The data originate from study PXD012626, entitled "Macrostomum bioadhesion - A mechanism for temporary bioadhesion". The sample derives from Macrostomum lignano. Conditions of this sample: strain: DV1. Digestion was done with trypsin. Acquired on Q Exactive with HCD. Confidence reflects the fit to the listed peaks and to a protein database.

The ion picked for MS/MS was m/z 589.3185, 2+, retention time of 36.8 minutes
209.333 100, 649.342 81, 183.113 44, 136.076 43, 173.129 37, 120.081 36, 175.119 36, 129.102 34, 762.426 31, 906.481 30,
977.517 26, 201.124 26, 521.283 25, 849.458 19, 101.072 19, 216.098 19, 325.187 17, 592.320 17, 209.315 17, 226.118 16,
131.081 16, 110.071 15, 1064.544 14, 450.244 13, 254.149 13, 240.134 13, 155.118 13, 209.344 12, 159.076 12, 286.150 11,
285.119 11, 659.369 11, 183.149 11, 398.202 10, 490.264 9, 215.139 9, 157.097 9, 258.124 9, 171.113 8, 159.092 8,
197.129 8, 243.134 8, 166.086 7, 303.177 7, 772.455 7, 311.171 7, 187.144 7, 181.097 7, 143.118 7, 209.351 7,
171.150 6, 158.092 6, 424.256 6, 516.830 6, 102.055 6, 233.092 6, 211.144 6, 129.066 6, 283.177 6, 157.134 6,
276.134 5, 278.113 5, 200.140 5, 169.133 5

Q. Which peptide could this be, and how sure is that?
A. LSAGSLGAAFQR
Confidence in the match: near certain, 99%

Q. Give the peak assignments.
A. 101.072 -> imm(Q); 120.081 -> imm(F); 129.066 -> internal AG; 131.081 -> internal SA-CO; 143.118 -> internal LG-CO; 158.092 -> y1-NH3; 159.076 -> internal SA; 171.113 -> internal LG; 173.129 -> a2; 175.119 -> y1; 183.113 -> b2-H2O; 201.124 -> b2; 216.098 -> internal SAG; 254.149 -> b3-H2O; 276.134 -> internal FQ; 286.150 -> y2-NH3; 303.177 -> y2; 311.171 -> b4-H2O; 398.202 -> b5-H2O; 450.244 -> y3; 521.283 -> y4; 592.320 -> y5; 649.342 -> y6; 762.426 -> y7; 849.458 -> y8; 906.481 -> y9; 977.517 -> y10; 1064.544 -> y11

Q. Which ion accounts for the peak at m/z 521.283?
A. m/z 521.283, ion y4, the last 4 residues (AFQR), charge 1+.